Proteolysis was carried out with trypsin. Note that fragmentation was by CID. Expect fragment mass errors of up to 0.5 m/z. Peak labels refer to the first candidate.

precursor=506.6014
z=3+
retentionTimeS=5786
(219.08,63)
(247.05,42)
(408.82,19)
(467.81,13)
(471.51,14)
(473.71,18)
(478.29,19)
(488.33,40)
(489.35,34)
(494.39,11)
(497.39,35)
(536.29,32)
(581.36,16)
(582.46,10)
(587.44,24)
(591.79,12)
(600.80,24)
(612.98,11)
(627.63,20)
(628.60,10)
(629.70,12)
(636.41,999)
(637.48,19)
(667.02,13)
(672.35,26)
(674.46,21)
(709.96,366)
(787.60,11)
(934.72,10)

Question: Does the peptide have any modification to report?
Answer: Yes. Present: a heavy SILAC label on K12.

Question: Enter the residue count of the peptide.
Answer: 12 amino acid residues.

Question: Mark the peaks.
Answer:
y5: 674.46
y9(2+): 600.80
y10(2+) +A: 636.41
y11(2+) +F: 709.96
b2 +VF: 247.05
a2: 219.08

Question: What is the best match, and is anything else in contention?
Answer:
- VFAEHFLNLYEK(+8), probability 0.99